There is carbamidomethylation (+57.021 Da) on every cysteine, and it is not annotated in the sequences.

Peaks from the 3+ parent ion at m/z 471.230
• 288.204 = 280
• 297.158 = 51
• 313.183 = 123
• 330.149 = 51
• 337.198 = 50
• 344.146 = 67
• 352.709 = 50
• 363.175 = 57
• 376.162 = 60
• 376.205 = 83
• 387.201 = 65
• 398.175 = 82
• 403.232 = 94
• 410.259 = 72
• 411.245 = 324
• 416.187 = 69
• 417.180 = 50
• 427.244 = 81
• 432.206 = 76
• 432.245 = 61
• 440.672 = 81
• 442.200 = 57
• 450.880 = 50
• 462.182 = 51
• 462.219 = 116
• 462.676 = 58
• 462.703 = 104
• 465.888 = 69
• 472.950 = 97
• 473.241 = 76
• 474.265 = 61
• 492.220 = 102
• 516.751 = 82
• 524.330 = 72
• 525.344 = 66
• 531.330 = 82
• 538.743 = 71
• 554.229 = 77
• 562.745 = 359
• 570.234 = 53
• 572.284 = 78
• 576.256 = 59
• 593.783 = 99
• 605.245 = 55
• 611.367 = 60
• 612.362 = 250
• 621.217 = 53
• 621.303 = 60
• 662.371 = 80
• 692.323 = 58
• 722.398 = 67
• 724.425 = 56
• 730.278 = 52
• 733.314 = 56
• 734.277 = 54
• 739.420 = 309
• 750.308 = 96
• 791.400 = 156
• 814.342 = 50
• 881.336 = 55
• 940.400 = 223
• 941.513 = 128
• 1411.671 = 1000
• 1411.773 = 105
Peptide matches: {"KN(-nh3)HEEEMKDLR": "70%"}
Ions assigned: 1411.671 p, 562.745 b9²⁺, 288.204 y2, 791.400 y6, 492.220 b4, 593.783 y9²⁺, 750.308 b6, 403.232 y3, 531.330 y4, 662.371 y5, 554.229 b9-NH3²⁺, 387.201 y6-H2O²⁺, 363.175 b3, 881.336 b7

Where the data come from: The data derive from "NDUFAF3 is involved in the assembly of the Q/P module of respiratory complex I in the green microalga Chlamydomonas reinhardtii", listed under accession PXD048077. Species of origin: Chlamydomonas reinhardtii. Conditions of this sample: material: purified mitochondria; extract: immunoprecipitation eluate. Proteins were proteolysed with trypsin. The mass spectrometer used for acquisition was Q Exactive.